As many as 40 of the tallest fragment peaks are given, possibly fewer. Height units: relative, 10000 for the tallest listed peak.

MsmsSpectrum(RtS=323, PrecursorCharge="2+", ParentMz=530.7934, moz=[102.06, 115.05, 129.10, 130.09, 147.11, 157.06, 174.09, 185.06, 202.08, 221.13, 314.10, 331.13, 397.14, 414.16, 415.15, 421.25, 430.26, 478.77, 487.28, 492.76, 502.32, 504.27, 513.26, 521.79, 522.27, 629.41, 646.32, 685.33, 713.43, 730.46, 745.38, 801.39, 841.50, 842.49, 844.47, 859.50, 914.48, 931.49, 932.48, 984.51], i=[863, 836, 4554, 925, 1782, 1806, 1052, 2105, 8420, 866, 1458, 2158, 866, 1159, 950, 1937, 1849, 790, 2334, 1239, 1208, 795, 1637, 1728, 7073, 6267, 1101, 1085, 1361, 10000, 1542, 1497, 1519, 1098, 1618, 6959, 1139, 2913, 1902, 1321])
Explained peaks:
| m/z | ion |
|---|---|
| 147.11 | y1 |
| 629.41 | y5 |
| 730.46 | y6 |
| 859.50 | y7 |
| 430.26 | y7^2 |
| 487.28 | y8^2 |
| 202.08 | b2 |
| 331.13 | b3 |
| 801.39 | b7 |
| 914.48 | b8 |
| 129.10 | y1-H2O |
| 130.09 | y1-NH3 |
| 842.49 | y7-NH3 |
| 421.25 | y7-H2O^2 |
| 478.77 | y8-NH3^2 |
| 185.06 | b2-NH3 |
| 314.10 | b3-NH3 |
| 414.16 | b4-H2O |
| 415.15 | b4-NH3 |
| 174.09 | a2 |
| 521.79 | prec-H2O^2 |
| 102.06 | immonium E |
Shortlist:
- SNETVNRIK (confidence 0.99)
PTMs: none
Elemental formula: C43H77N15O16
Calculated monoisotopic mass: 1059.5673 Da
Share of listed intensity explained: 67%
Cleavages seen: 6 of 8
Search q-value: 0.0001
Protein match: CO dehydrogenase flavoprotein-like, FAD-binding, subdomain 2 (DEACI_0106, A0A8S0VVH4)
Residues: 2-10
Protein's organism: Acididesulfobacillus acetoxydans

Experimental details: The specimen is from Acididesulfobacillus acetoxydans. Enzyme: trypsin. MS/MS on Orbitrap Exploris 480, fragmentation by HCD.